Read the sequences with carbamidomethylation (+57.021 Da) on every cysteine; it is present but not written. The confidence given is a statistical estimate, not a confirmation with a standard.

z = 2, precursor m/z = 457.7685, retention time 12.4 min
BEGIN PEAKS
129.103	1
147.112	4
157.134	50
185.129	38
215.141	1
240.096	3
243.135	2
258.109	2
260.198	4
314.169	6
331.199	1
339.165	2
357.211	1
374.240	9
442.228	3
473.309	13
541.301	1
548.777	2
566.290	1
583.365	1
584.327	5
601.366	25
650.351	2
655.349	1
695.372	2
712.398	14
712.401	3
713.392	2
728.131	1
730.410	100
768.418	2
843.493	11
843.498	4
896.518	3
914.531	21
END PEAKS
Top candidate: ALEQVNLK (0.99)
Mods: none | Calculated mass: 913.5233 Da | Precursor error: -0.9 ppm | Matched intensity: 92% | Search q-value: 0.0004 | Measured neutral mass: 913.522 Da
Fragment ions:
BEGIN PEAKS
129.103	1 <y(1)-H2O>
147.112	4 <y(1)>
157.134	50 <a(2)>
185.129	38 <b(2)>
215.141	1 <int LE-CO>
240.096	3 <int EQ-H2O>
243.135	2 <int LE>
258.109	2 <int EQ>
260.198	4 <y(2)>
314.169	6 <b(3)>
331.199	1 <?>
339.165	2 <?>
357.211	1 <y(3)-NH3>
374.240	9 <y(3)>
442.228	3 <b(4)>
473.309	13 <y(4)>
541.301	1 <b(5)>
548.777	2 <?>
566.290	1 <?>
583.365	1 <?>
584.327	5 <?>
601.366	25 <y(5)>
650.351	2 <?>
655.349	1 <b(6)>
695.372	2 <?>
712.398	14 <y(6)-H2O>
712.401	3 <?>
713.392	2 <y(6)-NH3>
728.131	1 <?>
730.410	100 <y(6)>
768.418	2 <b(7)>
843.493	11 <y(7)>
843.498	4 <?>
896.518	3 <?>
914.531	21 <precursor>
END PEAKS

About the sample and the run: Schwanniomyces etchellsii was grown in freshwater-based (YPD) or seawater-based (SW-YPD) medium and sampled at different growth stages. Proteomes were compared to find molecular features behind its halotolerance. Recorded for this sample: organism: Schwanniomyces etchellsii; strain: CECT 11406; material: yeast cells. Digestion of the proteins employed trypsin. Mass spectrometer used: TripleTOF 6600+.